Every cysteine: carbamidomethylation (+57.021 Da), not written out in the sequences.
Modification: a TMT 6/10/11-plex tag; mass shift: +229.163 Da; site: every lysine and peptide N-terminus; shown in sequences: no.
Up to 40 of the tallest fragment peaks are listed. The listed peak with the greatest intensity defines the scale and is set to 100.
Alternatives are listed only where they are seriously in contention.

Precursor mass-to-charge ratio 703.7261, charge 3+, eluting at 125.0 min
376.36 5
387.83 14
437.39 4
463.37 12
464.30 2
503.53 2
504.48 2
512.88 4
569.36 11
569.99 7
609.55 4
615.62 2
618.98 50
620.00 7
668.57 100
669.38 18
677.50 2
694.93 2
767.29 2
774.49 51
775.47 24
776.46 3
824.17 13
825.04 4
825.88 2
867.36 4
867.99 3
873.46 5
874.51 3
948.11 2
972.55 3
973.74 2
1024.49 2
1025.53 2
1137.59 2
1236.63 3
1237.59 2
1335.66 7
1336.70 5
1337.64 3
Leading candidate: CDFTGTLIVVPDVSK 99%
Molecular formula: C89[13C]8H159N19[15N]2O28S | Mass error: -1.4 ppm | Share of listed intensity explained: 78% | Backbone bonds with an ion: 6 of 14 | Protein's organism: Homo sapiens | Neutral mass: 2108.156 Da | Order not fixed by the main ion series: C1-L7, P11-V13
Identified fragments: 376.36 y1; 387.83 y5^2; 437.39 y6^2; 463.37 y2; 464.30 y2 isotope; 512.88 b7^2; 569.36 b8^2; 618.98 b9^2; 668.57 b10^2; 774.49 y5 or b12^2; 824.17 b13^2; 867.36 b14^2; 873.46 y6; 874.51 y6 isotope; 972.55 y7; 973.74 y7 isotope; 1024.49 b7; 1025.53 b7 isotope; 1137.59 b8; 1236.63 b9; 1237.59 b9 isotope; 1335.66 b10; 1336.70 b10 isotope

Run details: The sample derives from Homo sapiens. The digest was prepared with trypsin. Run on Orbitrap Fusion Lumos, fragmented with CID. Expect fragment mass errors of up to 0.5 m/z.